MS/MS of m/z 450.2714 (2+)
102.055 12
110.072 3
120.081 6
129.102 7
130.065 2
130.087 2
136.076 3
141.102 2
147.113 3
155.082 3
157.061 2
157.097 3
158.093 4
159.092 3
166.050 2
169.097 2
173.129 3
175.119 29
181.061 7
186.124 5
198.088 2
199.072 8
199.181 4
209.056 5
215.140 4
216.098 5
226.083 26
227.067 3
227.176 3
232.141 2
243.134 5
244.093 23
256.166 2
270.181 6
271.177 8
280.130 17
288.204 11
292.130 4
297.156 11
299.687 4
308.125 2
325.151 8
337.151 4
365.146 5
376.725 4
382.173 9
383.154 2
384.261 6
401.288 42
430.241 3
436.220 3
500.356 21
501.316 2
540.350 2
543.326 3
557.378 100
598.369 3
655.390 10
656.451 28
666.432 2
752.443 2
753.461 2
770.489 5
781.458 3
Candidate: ENVGVLLR
Reliability: high
Modified residues: none; Formula: C39H70N12O12; Precursor error: +5.1 ppm; Cleavages seen: 7 of 7; Neutral mass: 898.528 Da
Fragment ions: 102.055 is a1, 129.102 is internal VG-CO, 157.097 is internal VG, 158.093 is y1-NH3, 175.119 is y1, 199.181 is internal LL-CO, 216.098 is a2, 226.083 is b2-H2O, 227.067 is b2-NH3, 227.176 is internal LL, 244.093 is b2, 256.166 is internal VGV, 270.181 is internal GVL, 271.177 is y2-NH3, 288.204 is y2, 325.151 is b3-H2O, 382.173 is b4-H2O, 383.154 is b4-NH3, 384.261 is y3-NH3, 401.288 is y3, 500.356 is y4, 540.350 is y5-NH3, 557.378 is y5, 656.451 is y6, 753.461 is y7-NH3, 770.489 is y7

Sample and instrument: Protease used: trypsin. The fragments were produced by HCD.